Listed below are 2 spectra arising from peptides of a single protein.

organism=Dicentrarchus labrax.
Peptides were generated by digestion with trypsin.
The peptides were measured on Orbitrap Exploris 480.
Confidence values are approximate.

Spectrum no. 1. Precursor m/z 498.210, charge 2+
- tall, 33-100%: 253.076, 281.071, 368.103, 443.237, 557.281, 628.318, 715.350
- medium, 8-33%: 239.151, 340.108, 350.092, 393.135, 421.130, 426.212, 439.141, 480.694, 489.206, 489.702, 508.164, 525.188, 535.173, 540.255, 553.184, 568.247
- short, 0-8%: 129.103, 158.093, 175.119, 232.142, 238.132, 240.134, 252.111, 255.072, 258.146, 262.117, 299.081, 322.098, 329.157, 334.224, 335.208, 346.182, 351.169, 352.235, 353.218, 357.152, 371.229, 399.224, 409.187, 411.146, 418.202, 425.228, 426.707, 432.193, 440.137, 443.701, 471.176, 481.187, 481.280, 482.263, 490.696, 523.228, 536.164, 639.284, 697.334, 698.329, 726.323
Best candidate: C(+39.99)HSANPNGR 90%
Assignments: y1-NH3+ = 158.093; y1+ = 175.119; y2+ = 232.142; a2+ = 253.076; b2+ = 281.071; y3-NH3+ = 329.157; a3+ = 340.108; y3+ = 346.182; b3-H2O+ = 350.092; b3+ = 368.103; a4+ = 411.146; b4-H2O+ = 421.130; y4-H2O+ = 425.228; y4-NH3+ = 426.212; y8++ = 426.707; b4+ = 439.141; y4+ = 443.237; precursor-H2O++ = 489.206; precursor-NH3++ = 489.702; a5+ = 525.188; b5-H2O+ = 535.173; y5-NH3+ = 540.255; b5+ = 553.184; y5+ = 557.281; y6+ = 628.318; y7-H2O+ = 697.334; y7-NH3+ = 698.329; y7+ = 715.350

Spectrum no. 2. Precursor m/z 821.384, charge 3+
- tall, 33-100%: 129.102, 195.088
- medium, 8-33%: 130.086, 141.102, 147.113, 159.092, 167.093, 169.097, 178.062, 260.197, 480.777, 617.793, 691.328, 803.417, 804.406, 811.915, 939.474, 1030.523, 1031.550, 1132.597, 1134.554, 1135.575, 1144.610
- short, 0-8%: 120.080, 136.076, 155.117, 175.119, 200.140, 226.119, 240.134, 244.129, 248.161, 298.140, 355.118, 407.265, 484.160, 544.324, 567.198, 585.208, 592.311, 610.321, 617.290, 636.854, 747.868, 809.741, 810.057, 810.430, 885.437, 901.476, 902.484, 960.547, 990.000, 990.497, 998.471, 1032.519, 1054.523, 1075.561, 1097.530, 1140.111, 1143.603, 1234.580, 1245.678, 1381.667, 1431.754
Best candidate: GHC(+57.02)ETPGEYWLGN(+0.98)DRISQLTK 98%
Assignments: y1-H2O+ = 129.102; y1-NH3+ = 130.086; immonium Y = 136.076; y1+ = 147.113; immonium W = 159.092; a2+ = 167.093; b3++ = 178.062; b2+ = 195.088; y2+ = 248.161; b3+ = 355.118; y8++ = 480.777; b4+ = 484.160; b5-H2O+ = 567.198; b5+ = 585.208; y16++ = 939.474; y8+ = 960.547; y17++ = 990.000; y17++ isotope = 990.497; y18++ = 1054.523; y10+ = 1132.597; y11+ = 1245.678; y12+ = 1431.754

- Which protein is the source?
  Fibrinogen beta chain (fgb, A0A8C4DSN1).

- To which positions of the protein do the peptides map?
  GHCETPGEYWLGNDRISQLTK (316-336), CHSANPNGR (439-447).

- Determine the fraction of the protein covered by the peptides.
  Coverage 6% (30/493 residues).